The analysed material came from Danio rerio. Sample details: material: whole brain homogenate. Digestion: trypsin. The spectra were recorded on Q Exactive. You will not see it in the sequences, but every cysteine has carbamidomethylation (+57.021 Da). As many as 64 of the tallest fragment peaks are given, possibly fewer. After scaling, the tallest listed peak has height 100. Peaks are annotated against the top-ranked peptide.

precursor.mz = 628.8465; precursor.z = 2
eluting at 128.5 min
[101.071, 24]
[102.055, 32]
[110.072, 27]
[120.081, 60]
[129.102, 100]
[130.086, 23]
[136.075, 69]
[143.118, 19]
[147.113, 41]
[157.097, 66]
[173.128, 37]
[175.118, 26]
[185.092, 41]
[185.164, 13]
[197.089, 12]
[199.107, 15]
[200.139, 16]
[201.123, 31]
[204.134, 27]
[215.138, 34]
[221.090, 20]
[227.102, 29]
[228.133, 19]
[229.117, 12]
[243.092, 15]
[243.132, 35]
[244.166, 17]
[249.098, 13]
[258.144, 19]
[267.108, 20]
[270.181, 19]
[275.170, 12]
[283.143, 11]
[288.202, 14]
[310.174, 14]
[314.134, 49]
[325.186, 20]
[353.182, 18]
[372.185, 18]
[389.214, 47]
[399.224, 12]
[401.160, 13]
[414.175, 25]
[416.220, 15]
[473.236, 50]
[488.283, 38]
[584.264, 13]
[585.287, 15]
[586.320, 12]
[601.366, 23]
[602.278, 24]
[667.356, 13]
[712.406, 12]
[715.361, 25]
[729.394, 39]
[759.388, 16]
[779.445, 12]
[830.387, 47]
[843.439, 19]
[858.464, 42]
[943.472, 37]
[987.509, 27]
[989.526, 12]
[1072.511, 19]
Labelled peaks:
y1 +K	147.113
y2 +Q	275.170
y3 +N	389.214
y4 +V	488.283
y5 +I	601.366
y7 +EQ	858.464
y8 +E	987.509
b2 +GV	157.097
b3 +L	270.181
b4 +E	399.224
y1-NH3	130.086
y2-NH3	258.144
y3-NH3	372.185
a2	129.102
Q immonium	101.071
E immonium	102.055
Shortlist:
1) GVLEEQIVNQK 99%
Modifications: none | Elemental formula: C54H93N15O19 | Calculated mass: 1255.6772 Da | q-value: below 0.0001 | From protein: THO complex subunit 1 (thoc1, Q7SYB2) | Observed mass: 1255.678 Da | Residues the ladder does not order: G1-V2, E5-Q6
Likely co-fragmented peptide: SPEIDIEGPDGK (2+, m/z 628.80): b2 185.092, y2 204.134, b3 314.134, y5 473.236, y6 602.278, y7 715.361, y8 830.387, y9 943.472, y10 1072.511